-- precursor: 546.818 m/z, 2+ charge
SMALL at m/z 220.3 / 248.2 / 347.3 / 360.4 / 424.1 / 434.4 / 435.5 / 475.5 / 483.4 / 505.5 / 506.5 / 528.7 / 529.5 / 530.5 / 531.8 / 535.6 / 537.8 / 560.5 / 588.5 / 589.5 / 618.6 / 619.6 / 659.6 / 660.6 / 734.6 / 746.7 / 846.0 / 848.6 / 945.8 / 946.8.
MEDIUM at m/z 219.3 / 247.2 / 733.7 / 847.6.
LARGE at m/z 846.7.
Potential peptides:
1. FVIDIASSLK | almost certain
Chemical formula: C51H85N11O15 | Intensity explained: 90% | Backbone bonds with an ion: 5 of 9 | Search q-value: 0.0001 | Residues whose order the peaks leave open: F1-V2, S7-K10
Fragment annotation: 846.7 [y8+], 847.6 [y8+ isotope], 733.7 [y7+], 247.2 [b2+], 219.3 [a2+], 505.5 [y5+], 734.6 [y7+ isotope], 434.4 [y4+], 618.6 [y6+], 475.5 [b4+], 588.5 [b5+], 659.6 [b6+], 424.1 [y8++], 360.4 [b3+], 506.5 [y5+ isotope], 619.6 [y6+ isotope], 660.6 [b6+ isotope], 435.5 [y4+ isotope], 589.5 [b5+ isotope]

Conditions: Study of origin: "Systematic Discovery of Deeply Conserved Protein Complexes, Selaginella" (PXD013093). This one is from Selaginella moellendorffii. Sample conditions: run type: fraction series; material: green tissue; extract: native protein extract, size exclusion chromatography; fraction: SEC fraction 26. The sample was digested using trypsin. Spectra from Orbitrap Fusion Lumos. Fragment masses are of low resolution, good to about 0.5 m/z.